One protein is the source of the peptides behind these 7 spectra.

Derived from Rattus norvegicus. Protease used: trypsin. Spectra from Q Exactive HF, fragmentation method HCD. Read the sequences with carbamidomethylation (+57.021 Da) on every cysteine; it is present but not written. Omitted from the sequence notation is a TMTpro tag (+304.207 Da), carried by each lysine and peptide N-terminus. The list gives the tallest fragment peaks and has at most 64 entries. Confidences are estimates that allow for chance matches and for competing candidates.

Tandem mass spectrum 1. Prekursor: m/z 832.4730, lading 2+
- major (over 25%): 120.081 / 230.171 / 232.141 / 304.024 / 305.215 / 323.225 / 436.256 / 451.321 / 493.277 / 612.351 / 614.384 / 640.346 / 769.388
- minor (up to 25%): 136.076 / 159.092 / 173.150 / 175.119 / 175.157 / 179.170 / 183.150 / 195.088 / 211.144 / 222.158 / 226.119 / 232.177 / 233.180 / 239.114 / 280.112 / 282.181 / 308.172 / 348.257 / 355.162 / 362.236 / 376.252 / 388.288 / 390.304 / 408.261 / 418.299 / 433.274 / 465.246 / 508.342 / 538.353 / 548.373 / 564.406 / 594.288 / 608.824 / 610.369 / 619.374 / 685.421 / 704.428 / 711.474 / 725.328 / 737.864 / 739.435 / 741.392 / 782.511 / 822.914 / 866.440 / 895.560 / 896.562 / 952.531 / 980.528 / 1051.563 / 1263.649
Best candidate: MGFEPLAYK
Confidence in the match: confident, 99%
Identified fragments: 451.321 is y1 +K, 614.384 is y2 +Y, 685.421 is y3 +A, 895.560 is y5 +PL, 436.256 is b1 +M, 493.277 is b2 +G, 640.346 is b3 +F, 769.388 is b4 +E, 866.440 is b5 +P, 408.261 is a1, 612.351 is a3, 741.392 is a4, 282.181 is int PLA, 120.081 is immonium F, 136.076 is immonium Y, 305.215 is tag ion

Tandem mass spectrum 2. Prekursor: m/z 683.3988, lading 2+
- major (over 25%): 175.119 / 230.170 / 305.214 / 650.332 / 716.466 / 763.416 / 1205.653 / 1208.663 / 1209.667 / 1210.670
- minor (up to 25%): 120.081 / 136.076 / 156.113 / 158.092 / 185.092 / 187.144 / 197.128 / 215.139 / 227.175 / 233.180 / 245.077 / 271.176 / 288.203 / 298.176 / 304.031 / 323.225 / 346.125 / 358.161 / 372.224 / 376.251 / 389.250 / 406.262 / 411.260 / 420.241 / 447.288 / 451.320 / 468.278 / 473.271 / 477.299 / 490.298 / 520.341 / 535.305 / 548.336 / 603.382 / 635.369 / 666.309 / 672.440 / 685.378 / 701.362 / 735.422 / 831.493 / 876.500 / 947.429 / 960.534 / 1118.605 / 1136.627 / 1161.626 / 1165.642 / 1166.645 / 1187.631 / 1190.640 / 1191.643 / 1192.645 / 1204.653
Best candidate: TEDIITTIR
Confidence in the match: confident, 99%
Identified fragments: 175.119 is y1 +R, 288.203 is y2 +I, 389.250 is y3 +T, 490.298 is y4 +T, 603.382 is y5 +I, 716.466 is y6 +I, 831.493 is y7 +D, 960.534 is y8 +E, 406.262 is b1 +T, 535.305 is b2 +E, 650.332 is b3 +D, 763.416 is b4 +I, 876.500 is b5 +I, 158.092 is y1-NH3, 271.176 is y2-NH3, 372.224 is y3-NH3, 473.271 is y4-NH3, 735.422 is a4, 187.144 is int IT-CO, 197.128 is int IT-H2O, 215.139 is int IT, 227.175 is int II, 245.077 is int ED, 358.161 is int EDI, 305.214 is tag ion

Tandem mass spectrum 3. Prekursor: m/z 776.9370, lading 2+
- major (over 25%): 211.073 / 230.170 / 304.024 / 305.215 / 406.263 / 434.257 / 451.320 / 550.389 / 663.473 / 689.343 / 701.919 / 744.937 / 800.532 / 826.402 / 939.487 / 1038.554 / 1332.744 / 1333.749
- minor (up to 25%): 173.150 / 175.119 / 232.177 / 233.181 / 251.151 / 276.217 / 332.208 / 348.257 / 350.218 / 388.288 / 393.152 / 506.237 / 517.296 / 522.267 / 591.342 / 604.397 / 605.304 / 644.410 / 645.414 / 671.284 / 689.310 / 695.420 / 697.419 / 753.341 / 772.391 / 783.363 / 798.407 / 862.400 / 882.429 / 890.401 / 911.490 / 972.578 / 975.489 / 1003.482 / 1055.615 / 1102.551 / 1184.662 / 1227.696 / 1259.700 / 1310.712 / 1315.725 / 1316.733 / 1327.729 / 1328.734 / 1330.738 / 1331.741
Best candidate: EM(ox)GDHLVK
Confidence in the match: confident, 99%
Identified fragments: 451.320 is y1 +K, 550.389 is y2 +V, 663.473 is y3 +L, 800.532 is y4 +H, 972.578 is y6 +GD, 434.257 is b1 +E, 753.341 is b4 +M(ox)GD, 890.401 is b5 +H, 1003.482 is b6 +L, 1102.551 is b7 +V, 1055.615 is y7-CH4SO, 517.296 is b2-CH4SO, 689.343 is b4-CH4SO, 826.402 is b5-CH4SO, 939.487 is b6-CH4SO, 1038.554 is b7-CH4SO, 406.263 is a1, 862.400 is a5, 975.489 is a6, 744.937 is prec-CH4SO++, 350.218 is int HLV, 305.215 is tag ion

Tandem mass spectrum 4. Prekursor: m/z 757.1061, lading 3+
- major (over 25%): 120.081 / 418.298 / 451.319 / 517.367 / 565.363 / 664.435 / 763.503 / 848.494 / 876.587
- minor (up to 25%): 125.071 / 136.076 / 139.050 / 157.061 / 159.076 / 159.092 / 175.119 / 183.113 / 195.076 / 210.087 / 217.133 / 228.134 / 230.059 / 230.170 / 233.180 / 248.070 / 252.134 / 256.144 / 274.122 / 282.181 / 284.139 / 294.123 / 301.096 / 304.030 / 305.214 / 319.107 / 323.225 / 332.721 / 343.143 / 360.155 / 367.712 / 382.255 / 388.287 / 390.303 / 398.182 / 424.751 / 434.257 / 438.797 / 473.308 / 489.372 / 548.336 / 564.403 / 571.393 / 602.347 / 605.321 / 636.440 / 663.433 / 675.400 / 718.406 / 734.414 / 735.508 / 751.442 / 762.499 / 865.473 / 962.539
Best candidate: IVFVLCSALNPWNK
Confidence in the match: confident, 99%
Identified fragments: 451.319 is y1 +K, 565.363 is y2 +N, 751.442 is y3 +W, 848.494 is y4 +P, 424.751 is y4++, 962.539 is y5 +N, 418.298 is b1 +I, 517.367 is b2 +V, 664.435 is b3 +F, 763.503 is b4 +V, 876.587 is b5 +L, 548.336 is y2-NH3, 734.414 is y3-NH3, 367.712 is y3-NH3++, 390.303 is a1, 489.372 is a2, 636.440 is a3, 735.508 is a4, 159.076 is int SA, 228.134 is int LN, 230.059 is int CS-H2O, 248.070 is int CS, 256.144 is int PW-CO, 274.122 is int LC, 284.139 is int PW, 301.096 is int CSA-H2O, 319.107 is int CSA, 398.182 is int NPW, 120.081 is immonium F, 159.092 is immonium W, 305.214 is tag ion

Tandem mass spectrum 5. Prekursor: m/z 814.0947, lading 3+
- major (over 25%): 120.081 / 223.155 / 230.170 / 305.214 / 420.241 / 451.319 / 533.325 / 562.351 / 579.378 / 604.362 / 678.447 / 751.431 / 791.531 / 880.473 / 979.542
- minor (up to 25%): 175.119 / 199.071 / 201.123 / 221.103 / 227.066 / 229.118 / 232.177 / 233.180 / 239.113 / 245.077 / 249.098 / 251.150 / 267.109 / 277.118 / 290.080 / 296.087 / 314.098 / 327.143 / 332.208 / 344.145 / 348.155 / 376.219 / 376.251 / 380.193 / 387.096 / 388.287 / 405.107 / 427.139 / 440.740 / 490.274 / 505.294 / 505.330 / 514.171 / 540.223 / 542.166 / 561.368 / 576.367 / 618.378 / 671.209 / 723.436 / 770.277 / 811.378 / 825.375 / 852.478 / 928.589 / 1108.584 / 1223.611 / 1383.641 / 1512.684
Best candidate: DIAFEVEDCEHIVQK
Confidence in the match: confident, 99%
Identified fragments: 451.319 is y1 +K, 579.378 is y2 +Q, 678.447 is y3 +V, 791.531 is y4 +I, 928.589 is y5 +H, 420.241 is b1 +D, 533.325 is b2 +I, 604.362 is b3 +A, 751.431 is b4 +F, 880.473 is b5 +E, 979.542 is b6 +V, 1108.584 is b7 +E, 1223.611 is b8 +D, 1383.641 is b9 +C, 1512.684 is b10 +E, 825.375 is b11++ +H, 561.368 is y2-H2O, 562.351 is y2-NH3, 505.330 is a2, 576.367 is a3, 723.436 is a4, 852.478 is a5, 201.123 is int EV-CO, 223.155 is int HI-CO, 227.066 is int ED-H2O, 229.118 is int EV, 239.113 is int EH-CO, 245.077 is int ED, 249.098 is int EH-H2O, 251.150 is int HI, 267.109 is int EH, 277.118 is int FE, 290.080 is int CE, 344.145 is int VED, 348.155 is int AFE, 380.193 is int EHI, 387.096 is int EDC-H2O, 405.107 is int EDC, 427.139 is int CEH, 540.223 is int CEHI, 542.166 is int DCEH, 120.081 is immonium F, 305.214 is tag ion

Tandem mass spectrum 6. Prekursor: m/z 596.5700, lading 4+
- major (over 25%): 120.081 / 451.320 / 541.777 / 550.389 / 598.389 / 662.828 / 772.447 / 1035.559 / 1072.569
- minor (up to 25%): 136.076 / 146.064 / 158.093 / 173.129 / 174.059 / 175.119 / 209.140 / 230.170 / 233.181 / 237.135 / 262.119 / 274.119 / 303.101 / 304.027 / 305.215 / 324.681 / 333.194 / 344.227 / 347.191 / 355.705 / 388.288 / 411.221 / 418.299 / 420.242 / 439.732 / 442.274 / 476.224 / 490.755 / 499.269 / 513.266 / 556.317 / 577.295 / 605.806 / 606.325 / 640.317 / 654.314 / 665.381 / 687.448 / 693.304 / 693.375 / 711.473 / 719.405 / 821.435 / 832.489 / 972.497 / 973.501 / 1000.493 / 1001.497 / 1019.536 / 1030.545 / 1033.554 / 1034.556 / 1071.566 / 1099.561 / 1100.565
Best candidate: HNHQGFGAGNFNSLFK
Confidence in the match: confident, 99%
Identified fragments: 451.320 is y1 +K, 598.389 is y2 +F, 711.473 is y3 +L, 442.274 is b1 +H, 556.317 is b2 +N, 693.375 is b3 +H, 347.191 is b3++, 821.435 is b4 +Q, 411.221 is b4++, 439.732 is b5++ +G, 513.266 is b6++ +F, 541.777 is b7++ +G, 577.295 is b8++ +A, 605.806 is b9++ +G, 662.828 is b10++ +N, 654.314 is b10-NH3++, 665.381 is a3, 262.119 is int NF, 120.081 is immonium F, 305.215 is tag ion

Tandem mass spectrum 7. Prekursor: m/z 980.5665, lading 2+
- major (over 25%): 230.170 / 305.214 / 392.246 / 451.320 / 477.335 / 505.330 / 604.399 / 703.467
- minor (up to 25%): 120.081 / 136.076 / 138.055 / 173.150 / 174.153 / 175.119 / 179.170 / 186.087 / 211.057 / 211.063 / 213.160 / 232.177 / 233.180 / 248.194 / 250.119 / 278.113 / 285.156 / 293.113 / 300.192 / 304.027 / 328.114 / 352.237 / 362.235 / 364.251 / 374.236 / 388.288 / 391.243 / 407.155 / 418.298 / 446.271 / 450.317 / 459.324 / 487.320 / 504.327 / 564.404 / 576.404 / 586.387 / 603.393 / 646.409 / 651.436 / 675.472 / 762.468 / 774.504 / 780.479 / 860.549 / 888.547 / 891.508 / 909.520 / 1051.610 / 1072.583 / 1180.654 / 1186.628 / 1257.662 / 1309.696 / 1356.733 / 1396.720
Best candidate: SIVVANYEESIK
Confidence in the match: confident, 99%
Identified fragments: 451.320 is y1 +K, 564.404 is y2 +I, 651.436 is y3 +S, 780.479 is y4 +E, 909.520 is y5 +E, 1072.583 is y6 +Y, 1186.628 is y7 +N, 1257.662 is y8 +A, 1356.733 is y9 +V, 392.246 is b1 +S, 505.330 is b2 +I, 604.399 is b3 +V, 703.467 is b4 +V, 774.504 is b5 +A, 888.547 is b6 +N, 1051.610 is b7 +Y, 1180.654 is b8 +E, 1309.696 is b9 +E, 1396.720 is b10 +S, 762.468 is y4-H2O, 891.508 is y5-H2O, 487.320 is b2-H2O, 586.387 is b3-H2O, 364.251 is a1, 477.335 is a2, 576.404 is a3, 675.472 is a4, 860.549 is a6, 186.087 is int AN, 213.160 is int IV, 250.119 is int NY-CO, 278.113 is int NY, 285.156 is int VAN, 293.113 is int YE, 407.155 is int NYE, 136.076 is immonium Y, 305.214 is tag ion

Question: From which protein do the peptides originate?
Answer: 4-hydroxyphenylpyruvate dioxygenase (Hpd, P32755).

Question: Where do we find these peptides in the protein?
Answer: MGFEPLAYK (40-48), IVFVLCSALNPWNK (67-80), EMGDHLVK (81-88), DIAFEVEDCEHIVQK (95-109), SIVVANYEESIK (226-237), TEDIITTIR (271-279), HNHQGFGAGNFNSLFK (354-369).

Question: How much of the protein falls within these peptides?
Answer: Covered: 83 of 393 residues = 21%.